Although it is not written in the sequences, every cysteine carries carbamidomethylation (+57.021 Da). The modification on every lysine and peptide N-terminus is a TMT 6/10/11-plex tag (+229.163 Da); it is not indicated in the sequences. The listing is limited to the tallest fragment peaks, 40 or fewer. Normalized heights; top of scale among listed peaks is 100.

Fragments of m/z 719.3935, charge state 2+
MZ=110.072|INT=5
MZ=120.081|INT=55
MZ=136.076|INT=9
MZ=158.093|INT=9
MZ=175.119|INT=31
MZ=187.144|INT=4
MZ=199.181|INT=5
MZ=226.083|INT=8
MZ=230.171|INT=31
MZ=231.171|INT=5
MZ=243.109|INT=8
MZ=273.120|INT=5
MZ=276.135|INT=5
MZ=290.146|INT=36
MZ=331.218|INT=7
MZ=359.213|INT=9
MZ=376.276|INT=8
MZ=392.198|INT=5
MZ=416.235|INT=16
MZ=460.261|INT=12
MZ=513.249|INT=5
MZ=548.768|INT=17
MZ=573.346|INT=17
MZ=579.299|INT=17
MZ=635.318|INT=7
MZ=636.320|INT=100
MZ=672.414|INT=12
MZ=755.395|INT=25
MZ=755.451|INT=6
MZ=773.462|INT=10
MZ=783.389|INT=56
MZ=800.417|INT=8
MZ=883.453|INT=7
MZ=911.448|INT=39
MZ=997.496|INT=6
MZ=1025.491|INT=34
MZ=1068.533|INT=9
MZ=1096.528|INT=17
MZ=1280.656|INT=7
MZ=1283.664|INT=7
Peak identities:
Imm-F	120.081
y1-NH3	158.093
y1	175.119
tag ion	230.171
tag ion isotope	231.171
y2-NH3	273.120
y2	290.146
a1	331.218
b1	359.213
b2	460.261
b3	573.346
b4	672.414
b5-H2O	755.451
b5	773.462
Best match: ETLVTLFDN[Deamidated]R - 99%
Calculated mass: 1436.7714 Da
Mass error: +0.7 ppm
Explained intensity: 36%
From protein: Chloride channel protein 2 (Clcn2, Q9R0A1)
Protein positions: 403-412
Species: Mus musculus
Measured neutral mass: 1436.772 Da

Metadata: Organism(s): Mus musculus. Sample conditions: strain: C57BL/6J; material: pancreatic islets.